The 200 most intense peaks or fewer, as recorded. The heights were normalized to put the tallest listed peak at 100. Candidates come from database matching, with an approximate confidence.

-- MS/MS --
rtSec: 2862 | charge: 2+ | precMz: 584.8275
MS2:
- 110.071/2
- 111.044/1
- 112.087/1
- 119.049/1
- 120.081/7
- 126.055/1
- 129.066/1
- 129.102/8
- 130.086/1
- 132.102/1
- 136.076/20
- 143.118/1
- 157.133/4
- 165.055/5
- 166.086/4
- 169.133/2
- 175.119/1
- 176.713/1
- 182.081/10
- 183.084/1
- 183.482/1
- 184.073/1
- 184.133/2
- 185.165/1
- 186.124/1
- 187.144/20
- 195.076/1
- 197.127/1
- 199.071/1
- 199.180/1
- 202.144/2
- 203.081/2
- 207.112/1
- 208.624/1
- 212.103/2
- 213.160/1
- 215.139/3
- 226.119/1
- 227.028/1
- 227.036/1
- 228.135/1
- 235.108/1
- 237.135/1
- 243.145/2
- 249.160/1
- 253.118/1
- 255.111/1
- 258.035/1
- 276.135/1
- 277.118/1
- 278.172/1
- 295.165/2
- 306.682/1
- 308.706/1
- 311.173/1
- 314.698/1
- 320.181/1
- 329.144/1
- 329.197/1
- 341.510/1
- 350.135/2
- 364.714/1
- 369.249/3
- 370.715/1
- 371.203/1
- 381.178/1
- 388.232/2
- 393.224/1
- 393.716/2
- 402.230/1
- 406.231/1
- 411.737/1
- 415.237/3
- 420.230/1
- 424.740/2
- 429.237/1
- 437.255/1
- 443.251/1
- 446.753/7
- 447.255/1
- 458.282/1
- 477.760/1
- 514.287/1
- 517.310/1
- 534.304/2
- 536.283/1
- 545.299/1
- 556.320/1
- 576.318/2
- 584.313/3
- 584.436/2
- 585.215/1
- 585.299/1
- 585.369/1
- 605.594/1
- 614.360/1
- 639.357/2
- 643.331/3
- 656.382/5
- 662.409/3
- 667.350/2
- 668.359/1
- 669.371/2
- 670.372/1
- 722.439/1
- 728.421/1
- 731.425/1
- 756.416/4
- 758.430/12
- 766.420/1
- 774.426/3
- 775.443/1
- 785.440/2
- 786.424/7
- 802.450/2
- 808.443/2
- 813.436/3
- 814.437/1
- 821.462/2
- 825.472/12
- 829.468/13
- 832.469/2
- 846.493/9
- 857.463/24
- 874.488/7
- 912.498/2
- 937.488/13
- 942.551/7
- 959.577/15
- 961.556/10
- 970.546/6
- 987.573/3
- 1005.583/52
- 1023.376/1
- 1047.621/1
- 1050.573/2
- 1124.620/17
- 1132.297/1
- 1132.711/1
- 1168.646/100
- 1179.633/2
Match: TLERRFAIY (secure)
Modified residues: none; Monoisotopic mass: 1167.6400 Da; Precursor error: +0.3 ppm; Explained intensity: 52%; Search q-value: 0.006; Taxon: Homo sapiens; Stretches of unproven order: none
Peaks accounted for:
imm. R-NH3 112.087
imm. F 120.081
imm. Y 136.076
y1 182.081
y1 isotope 183.084
a2 187.144
b2-H2O 197.127
b2 215.139
y2 295.165
b5-NH3²⁺ 320.181
b6-H2O²⁺ 393.224
b6-NH3²⁺ 393.716
b6²⁺ 402.230
b7-NH3²⁺ 429.237
y7²⁺ 477.760
y8²⁺ 534.304
precursor-NH3²⁺ 576.318
b5-NH3 639.357
b5 656.382
y5 669.371
y5 isotope 670.372
b6-H2O 785.440
b6-NH3 786.424
y6-NH3 808.443
y6 825.472
a7 846.493
b7-NH3 857.463
b7 874.488
y7-NH3 937.488
a8 959.577
b8-NH3 970.546
b8 987.573
y8-NH3 1050.573
precursor 1168.646

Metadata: Origin (species): Homo sapiens. Sample conditions: material: lung tumor tissue; clinical group: non-small cell lung carcinoma; extract: MHC class I immunoprecipitation (W6/32), eluted peptides. Protease digestion: not performed. The instrument in this experiment was orbitrap.